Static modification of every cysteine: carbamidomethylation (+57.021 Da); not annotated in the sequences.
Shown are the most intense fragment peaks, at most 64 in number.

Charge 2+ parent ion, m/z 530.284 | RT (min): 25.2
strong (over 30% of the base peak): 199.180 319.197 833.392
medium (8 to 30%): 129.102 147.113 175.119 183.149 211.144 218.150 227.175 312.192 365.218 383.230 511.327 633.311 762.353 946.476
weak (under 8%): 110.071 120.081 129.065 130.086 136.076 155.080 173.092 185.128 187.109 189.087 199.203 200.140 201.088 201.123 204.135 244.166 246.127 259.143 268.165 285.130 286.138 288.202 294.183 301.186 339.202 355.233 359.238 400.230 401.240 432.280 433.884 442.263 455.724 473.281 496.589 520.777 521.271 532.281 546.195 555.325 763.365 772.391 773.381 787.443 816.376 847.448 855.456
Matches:
1. IIAECNAIR	high
Modified residues: only the fixed ones
Elemental formula: C44H78N14O14S
Calculated mass: 1058.5543 Da
Share of listed intensity explained: 47%
Order taken from the database: none
Peak identities: 173.09: AE-CO internal | 175.12: y1 | 185.13: IA internal | 199.18: a2 | 201.09: AE internal | 227.18: b2 | 288.20: y2 | 359.24: y3 | 473.28: y4 | 633.31: y5 | 762.35: y6 | 833.39: y7 | 946.48: y8

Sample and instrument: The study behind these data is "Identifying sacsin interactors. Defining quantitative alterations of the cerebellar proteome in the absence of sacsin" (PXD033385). Organisms in this study: Homo sapiens and Mus musculus. Experimental condition: strain: C57BL/6; material: cerebellum; genotype: wild type; extract: whole tissue lysate (8 M urea); method: Orbitrap Exploris 480. Protease used: trypsin. Fragmentation | HCD.